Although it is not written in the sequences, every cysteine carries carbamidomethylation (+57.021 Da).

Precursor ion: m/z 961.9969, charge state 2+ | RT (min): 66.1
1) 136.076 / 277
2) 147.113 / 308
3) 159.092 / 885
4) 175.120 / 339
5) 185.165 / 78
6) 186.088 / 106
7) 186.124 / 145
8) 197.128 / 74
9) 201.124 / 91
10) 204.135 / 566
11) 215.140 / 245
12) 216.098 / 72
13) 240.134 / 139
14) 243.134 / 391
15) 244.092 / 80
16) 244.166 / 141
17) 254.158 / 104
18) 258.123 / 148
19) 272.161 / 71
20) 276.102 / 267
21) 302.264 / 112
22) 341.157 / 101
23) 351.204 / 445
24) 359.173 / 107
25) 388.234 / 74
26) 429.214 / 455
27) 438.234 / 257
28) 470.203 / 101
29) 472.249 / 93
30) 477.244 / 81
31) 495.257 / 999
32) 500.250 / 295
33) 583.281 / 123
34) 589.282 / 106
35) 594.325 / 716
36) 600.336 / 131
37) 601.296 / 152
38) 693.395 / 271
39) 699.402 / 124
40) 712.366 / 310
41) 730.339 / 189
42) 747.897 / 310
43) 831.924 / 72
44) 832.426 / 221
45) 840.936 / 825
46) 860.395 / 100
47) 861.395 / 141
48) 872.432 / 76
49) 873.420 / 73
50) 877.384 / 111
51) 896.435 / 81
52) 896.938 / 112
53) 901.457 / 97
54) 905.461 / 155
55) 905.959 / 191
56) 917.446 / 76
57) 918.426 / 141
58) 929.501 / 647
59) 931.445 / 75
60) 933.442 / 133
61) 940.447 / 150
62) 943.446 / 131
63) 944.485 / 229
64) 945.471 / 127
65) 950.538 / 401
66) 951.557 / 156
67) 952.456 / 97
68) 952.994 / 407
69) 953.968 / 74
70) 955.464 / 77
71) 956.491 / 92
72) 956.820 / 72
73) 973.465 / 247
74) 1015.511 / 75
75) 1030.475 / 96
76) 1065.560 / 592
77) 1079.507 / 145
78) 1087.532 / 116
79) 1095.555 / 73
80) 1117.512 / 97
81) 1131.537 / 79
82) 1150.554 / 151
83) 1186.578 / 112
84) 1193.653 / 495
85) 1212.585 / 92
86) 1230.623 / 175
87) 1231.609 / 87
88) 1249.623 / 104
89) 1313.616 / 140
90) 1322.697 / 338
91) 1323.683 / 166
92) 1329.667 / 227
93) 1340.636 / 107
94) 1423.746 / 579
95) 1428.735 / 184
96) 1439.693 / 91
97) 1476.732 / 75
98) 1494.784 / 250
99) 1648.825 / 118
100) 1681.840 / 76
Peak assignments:
m/z 495.257: y5
m/z 159.092: imm. W
m/z 840.936: y16(2+)
m/z 594.325: y6
m/z 1065.560: y11
m/z 1423.746: y14
m/z 204.135: y2
m/z 1193.653: y12
m/z 429.214: b3
m/z 351.204: y3
m/z 952.994: parent-H2O(2+)
m/z 950.538: y10
m/z 243.134: b2
m/z 1322.697: y13
m/z 747.897: y15(2+)
m/z 147.113: y1
m/z 500.250: b4
m/z 693.395: y7
m/z 438.234: y4
m/z 1494.784: y15
m/z 973.465: b8
m/z 215.140: a2
m/z 1329.667: b12
m/z 832.426: y16-NH3(2+)
m/z 905.959: y17(2+) iso1
m/z 730.339: b6
m/z 1428.735: b13
m/z 905.461: y17(2+)
m/z 601.296: b5
m/z 258.123: int(WA)
m/z 186.124: y2-H2O
m/z 945.471: a8
m/z 896.938: y17-NH3(2+)
m/z 359.173: int(WAT)
m/z 1117.512: b10
m/z 1212.585: b11-H2O
m/z 201.124: int(SL)
m/z 477.244: y5-H2O
m/z 831.924: y16-H2O(2+)
Leading candidate: LEWATEKDGSLVVGSFGK
How sure: 99%
Could also be: none in contention
PTMs: none; Molecular formula: C87H135N21O28; Monoisotopic mass: 1921.9785 Da; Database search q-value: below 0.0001; From protein: Apyrase family protein (Esi_0055_0091, D7G4A7); Residues: 194-211; Taxon: Ectocarpus siliculosus; Precursor neutral mass: 1921.979 Da

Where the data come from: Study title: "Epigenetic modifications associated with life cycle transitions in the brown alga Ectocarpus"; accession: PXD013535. The sample was prepared from Ectocarpus siliculosus. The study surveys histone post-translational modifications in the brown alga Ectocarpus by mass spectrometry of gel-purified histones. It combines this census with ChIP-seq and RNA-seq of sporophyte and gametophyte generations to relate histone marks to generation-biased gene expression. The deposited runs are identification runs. Conditions of this sample: strain: Ec32; material: histones from isolated nuclei; extract: acid-extracted histones, SDS-PAGE gel band, protease digest. Digestion: trypsin. MS instrument: Q Exactive HF-X | fragmentation: HCD.